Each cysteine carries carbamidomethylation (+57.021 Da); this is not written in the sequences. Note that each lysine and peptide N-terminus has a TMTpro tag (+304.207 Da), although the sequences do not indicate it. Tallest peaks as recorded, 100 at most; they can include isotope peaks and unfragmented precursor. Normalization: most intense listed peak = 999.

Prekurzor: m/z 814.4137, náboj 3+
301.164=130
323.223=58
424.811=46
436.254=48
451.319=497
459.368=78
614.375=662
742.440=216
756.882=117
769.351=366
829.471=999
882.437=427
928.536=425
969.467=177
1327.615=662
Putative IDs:
  MDSMLSSEAAWVSQYK | almost certain
Elemental formula: C95[13C]14H171N21[15N]4O33S2
Monoisotopic mass: 2440.2264 Da
Precursor mass error: -2.9 ppm
Share of listed intensity explained: 91%
Backbone bonds with an ion: 10 of 15
Protein: RAD50-interacting protein 1 (RINT1, Q6NUQ1)
Position in protein: 450-465
Marked peaks:
b1	436.254
y1	451.319
y2	614.375
y3	742.440
b4	769.351
y4	829.471
b5	882.437
y5	928.536
b6	969.467
b10	1327.615

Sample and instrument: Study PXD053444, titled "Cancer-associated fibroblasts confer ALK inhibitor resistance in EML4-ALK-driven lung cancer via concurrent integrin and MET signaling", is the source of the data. The sample derives from Homo sapiens. Experimental condition: run type: fraction series; extract: whole proteome (no phospho-enrichment); tmt channels: vehicle (DMSO) or ALK inhibitor (AL1), monoculture or coculture with fibroblasts, 4 replicates each; fraction: 18. Enzyme: trypsin. Instrument | Q Exactive.